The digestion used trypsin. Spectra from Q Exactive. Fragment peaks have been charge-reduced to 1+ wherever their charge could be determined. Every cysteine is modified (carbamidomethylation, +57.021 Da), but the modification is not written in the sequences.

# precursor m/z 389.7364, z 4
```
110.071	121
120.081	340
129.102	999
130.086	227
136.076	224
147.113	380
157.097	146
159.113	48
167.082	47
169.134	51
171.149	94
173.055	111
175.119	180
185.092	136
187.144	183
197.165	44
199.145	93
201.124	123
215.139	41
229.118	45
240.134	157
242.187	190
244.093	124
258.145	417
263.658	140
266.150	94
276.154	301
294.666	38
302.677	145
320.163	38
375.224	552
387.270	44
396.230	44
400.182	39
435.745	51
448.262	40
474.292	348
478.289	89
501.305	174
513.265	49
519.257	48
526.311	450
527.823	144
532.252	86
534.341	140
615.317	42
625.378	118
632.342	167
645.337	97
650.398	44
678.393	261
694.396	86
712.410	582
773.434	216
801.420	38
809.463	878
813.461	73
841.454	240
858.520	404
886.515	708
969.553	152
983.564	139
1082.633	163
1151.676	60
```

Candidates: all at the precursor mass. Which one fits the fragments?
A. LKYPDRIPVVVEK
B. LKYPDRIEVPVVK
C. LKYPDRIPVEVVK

A (LKYPDRIPVVVEK). The counts of b and y ions that match are 11 for A, 6 for B and 9 for C.

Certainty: confident, 99%
Labelled peaks: 147.113 (y1); 276.154 (y2); 375.224 (y3); 474.292 (y4); 527.823 (y9^2+); 1151.676 (y10); 242.187 (b2); 773.434 (b6); 886.515 (b7); 983.564 (b8); 1082.633 (b9); 129.102 (y1-H2O); 130.086 (y1-NH3); 258.145 (y2-H2O); 858.520 (a7); 532.252 (int(YPDR)); 678.393 (int(PDRIPV)); 136.076 (immonium Y)